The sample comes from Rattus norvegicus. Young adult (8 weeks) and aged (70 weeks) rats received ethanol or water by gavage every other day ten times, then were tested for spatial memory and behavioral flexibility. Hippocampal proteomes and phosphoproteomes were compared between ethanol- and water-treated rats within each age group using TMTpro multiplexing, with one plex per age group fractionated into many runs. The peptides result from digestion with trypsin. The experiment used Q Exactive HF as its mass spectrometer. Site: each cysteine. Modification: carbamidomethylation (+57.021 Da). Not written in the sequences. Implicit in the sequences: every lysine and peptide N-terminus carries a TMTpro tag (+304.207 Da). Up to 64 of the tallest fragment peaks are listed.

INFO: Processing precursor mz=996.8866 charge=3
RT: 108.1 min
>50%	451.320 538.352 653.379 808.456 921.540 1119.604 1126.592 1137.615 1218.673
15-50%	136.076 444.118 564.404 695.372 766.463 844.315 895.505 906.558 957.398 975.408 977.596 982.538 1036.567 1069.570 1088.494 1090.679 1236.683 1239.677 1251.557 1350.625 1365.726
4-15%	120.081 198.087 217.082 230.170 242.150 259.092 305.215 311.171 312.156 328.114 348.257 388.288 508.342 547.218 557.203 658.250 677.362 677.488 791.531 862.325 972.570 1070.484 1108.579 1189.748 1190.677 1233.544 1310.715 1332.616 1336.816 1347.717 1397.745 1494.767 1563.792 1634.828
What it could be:
#1 AATM[+15.9949]LLDTVEESAFVLADNLLK 0.99
Mods: oxidation on M4
Molecular formula: C121[13C]14H224N26[15N]4O42S
Share of listed intensity explained: 54%
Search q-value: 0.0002
Neutral mass: 2987.638 Da
Explained peaks:
120.08	imm(F)
217.08	internal DT
259.09	internal EE
305.22	cleaved tag
348.26	a1
451.32	y1
564.40	y2
677.36	b4-H2O
677.49	y3
695.37	b4
791.53	y4
808.46	b5
906.56	y5
921.54	b6
972.57	b7-CH4SO
977.60	y6
1036.57	b7
1090.68	y7
1119.60	b8-H2O
1137.62	b8
1189.75	y8
1218.67	b9-H2O
1236.68	b9
1336.82	y9
1347.72	b10-H2O
1365.73	b10
1494.77	b11
1563.79	b12-H2O
1634.83	b13-H2O